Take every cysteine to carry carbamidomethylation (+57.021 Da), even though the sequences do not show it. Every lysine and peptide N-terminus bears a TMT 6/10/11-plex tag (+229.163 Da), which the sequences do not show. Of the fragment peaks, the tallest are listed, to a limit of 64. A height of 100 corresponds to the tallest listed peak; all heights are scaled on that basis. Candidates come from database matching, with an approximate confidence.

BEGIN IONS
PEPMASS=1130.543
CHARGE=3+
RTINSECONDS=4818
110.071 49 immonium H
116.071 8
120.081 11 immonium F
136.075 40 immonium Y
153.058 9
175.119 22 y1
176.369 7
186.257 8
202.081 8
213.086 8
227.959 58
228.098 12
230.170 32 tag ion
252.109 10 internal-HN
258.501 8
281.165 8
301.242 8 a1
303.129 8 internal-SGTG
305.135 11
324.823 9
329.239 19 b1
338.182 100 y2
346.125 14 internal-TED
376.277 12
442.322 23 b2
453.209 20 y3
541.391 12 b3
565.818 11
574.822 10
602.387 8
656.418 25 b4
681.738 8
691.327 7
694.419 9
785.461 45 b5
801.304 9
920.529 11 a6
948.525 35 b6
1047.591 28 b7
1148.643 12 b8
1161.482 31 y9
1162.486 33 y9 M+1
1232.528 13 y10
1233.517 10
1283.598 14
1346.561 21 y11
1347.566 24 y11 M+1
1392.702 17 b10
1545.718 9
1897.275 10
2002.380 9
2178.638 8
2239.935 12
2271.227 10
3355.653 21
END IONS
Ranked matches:
1. VLVDEYVTEDSGTGIVHNAPYFGEDDYR, probability 99%
Modified residues: only the fixed ones
Molecular formula: C148[13C]4H222N35[15N]O52
Theoretical neutral mass: 3388.5938 Da
Explained intensity: 67%
Bonds covered: 15 of 27
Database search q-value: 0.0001
Source protein: Isoleucine--tRNA ligase, cytoplasmic (IleRS, Q8MSW0)

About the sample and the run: Sample from Drosophila melanogaster. Sample details: material: embryos; time: 18-24 h after egg laying; extract: anti-HA immunoprecipitation; mixed conditions: BRWD3-HA IP and Oregon-R control IP, 3 replicates each. The protease used was trypsin. Fragmentation: HCD; instrument: Orbitrap Fusion.